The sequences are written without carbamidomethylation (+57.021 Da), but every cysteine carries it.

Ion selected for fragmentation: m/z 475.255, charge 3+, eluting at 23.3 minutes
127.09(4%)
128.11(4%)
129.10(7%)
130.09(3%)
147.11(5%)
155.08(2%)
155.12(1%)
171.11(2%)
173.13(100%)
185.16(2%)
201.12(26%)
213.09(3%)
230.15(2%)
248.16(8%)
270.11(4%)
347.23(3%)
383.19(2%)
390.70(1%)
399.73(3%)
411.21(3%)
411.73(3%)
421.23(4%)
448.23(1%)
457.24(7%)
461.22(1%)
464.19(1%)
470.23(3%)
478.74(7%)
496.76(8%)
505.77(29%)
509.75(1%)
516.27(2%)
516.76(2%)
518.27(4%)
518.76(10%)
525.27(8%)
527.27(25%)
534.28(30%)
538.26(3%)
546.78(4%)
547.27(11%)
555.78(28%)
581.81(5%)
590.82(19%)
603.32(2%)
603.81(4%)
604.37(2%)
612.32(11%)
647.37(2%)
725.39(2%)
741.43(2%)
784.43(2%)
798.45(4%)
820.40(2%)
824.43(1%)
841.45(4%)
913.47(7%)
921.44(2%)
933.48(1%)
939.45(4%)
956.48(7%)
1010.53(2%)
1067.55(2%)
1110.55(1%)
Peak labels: none made
Putative peptide: unknown

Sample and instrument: The sample was prepared from Homo sapiens. The sample: material: intervertebral disc; extract: 4M guanidine hydrochloride extract, tryptic peptides; fraction: high pH reversed-phase fraction 2. Protease used: trypsin. Fragmentation by HCD; spectra measured on Orbitrap Fusion Lumos.